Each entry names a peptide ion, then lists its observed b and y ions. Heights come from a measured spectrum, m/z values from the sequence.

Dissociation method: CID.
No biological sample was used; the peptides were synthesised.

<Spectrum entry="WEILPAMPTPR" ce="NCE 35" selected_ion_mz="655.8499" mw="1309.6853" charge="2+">
<mass_to_charge>769.40 542.30 429.21 995.57 882.49 316.13 470.27 841.43 601.31 385.20 373.22 710.39 639.35 672.35 441.75 1039.53 272.17 1124.61 1136.58 938.48 498.29 301.16</mass_to_charge>
<RelativeIntensity>1.00 0.36 0.30 0.23 0.21 0.19 0.11 0.09 0.03 0.02 0.02 0.02 0.02 0.02 0.02 0.01 0.01 0.01 0.01 0.01 0.01 0.01</RelativeIntensity>
<annotation>"y7" "b4" "b3" "y9" "y8" "b2" "y4" "b7" "y5" "y7^2" "y3" "b6" "b5" "y6" "y8^2" "b9" "y2" "y10" "b10" "b8" "y9^2" "y5^2"</annotation>
</Spectrum>

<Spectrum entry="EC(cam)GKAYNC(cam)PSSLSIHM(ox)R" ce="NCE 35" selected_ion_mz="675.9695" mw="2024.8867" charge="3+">
<mass_to_charge>659.31 659.33 776.36 572.30 627.75 522.27 602.28 459.21 1043.53 859.45 772.41 740.84 584.23 852.88 983.37 546.23 492.19 946.48 1203.56 430.23 386.71 330.17 926.39 322.15 684.29 540.72 475.20 355.15 784.35 412.17 1080.42 347.10 286.65 238.10 230.11 290.08 1254.49 1167.46 1367.57</mass_to_charge>
<RelativeIntensity>1.00 1.00 0.46 0.39 0.35 0.30 0.30 0.26 0.26 0.23 0.23 0.20 0.18 0.17 0.16 0.14 0.13 0.13 0.13 0.12 0.12 0.11 0.10 0.09 0.08 0.07 0.05 0.05 0.05 0.05 0.05 0.05 0.04 0.03 0.03 0.02 0.02 0.01 0.01</RelativeIntensity>
<annotation>"y11^2" "y5" "y13^2" "y4" "b11^2" "y9^2" "y10^2" "y3" "y9" "y7" "y6" "y12^2" "b10^2" "b15^2" "b8" "b5" "b8^2" "y8" "y10" "y7^2" "y6^2" "y5^2" "b16^2" "y2" "b12^2" "b9^2" "b4" "b6^2" "b14^2" "b7^2" "b9" "b3" "y4^2" "b4^2" "y3^2" "b2" "b11" "b10" "b12"</annotation>
</Spectrum>

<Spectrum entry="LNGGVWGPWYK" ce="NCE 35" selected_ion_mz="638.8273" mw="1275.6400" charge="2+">
<mass_to_charge>836.41 650.33 1049.52 593.31 627.32 441.25 935.48 992.50 582.29 1130.54 228.13 310.18 684.35 967.48 1163.56 285.16 525.26 342.18 496.26 468.24</mass_to_charge>
<RelativeIntensity>1.00 0.49 0.33 0.14 0.10 0.10 0.07 0.07 0.07 0.06 0.06 0.04 0.03 0.03 0.02 0.02 0.01 0.01 0.01 0.01</RelativeIntensity>
<annotation>"y6" "y5" "y9" "y4" "b6" "b5" "y7" "y8" "y10^2" "b10" "b2" "y2" "b7" "b9" "y10" "b3" "y9^2" "b4" "y3" "y7^2"</annotation>
</Spectrum>

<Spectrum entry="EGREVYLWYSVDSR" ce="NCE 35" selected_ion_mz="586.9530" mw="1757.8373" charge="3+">
<mass_to_charge>563.28 726.34 517.26 847.43 476.25 598.79 456.71 377.18 1033.51 262.15 363.67 424.22 912.42 642.31 749.35 734.35 691.84 571.28 513.26 815.40 343.17 367.68 187.07 792.87 1025.51 472.22 1196.57 282.14 175.12 644.32 786.89 594.79 286.15 238.63 236.61 1283.61 1188.57 189.09 172.09</mass_to_charge>
<RelativeIntensity>1.00 0.88 0.56 0.35 0.31 0.25 0.25 0.24 0.19 0.19 0.18 0.18 0.18 0.18 0.16 0.11 0.09 0.07 0.07 0.06 0.04 0.03 0.02 0.02 0.01 0.01 0.01 0.01 0.01 0.01 0.01 0.01 0.01 0.01 0.01 0.01 0.01 0.01 0.01</RelativeIntensity>
<annotation>"y5" "y6" "b8^2" "b7" "y4" "b9^2" "y7^2" "y3" "b8" "y2" "y6^2" "b7^2" "y7" "b10^2" "b12^2" "b6" "b11^2" "b5" "y8^2" "y13^2" "b3" "b6^2" "b2" "b13^2" "y8" "b4" "b9" "y5^2" "y1" "y10^2" "y12^2" "y9^2" "b5^2" "y4^2" "b4^2" "b10" "y9" "y3^2" "b3^2"</annotation>
</Spectrum>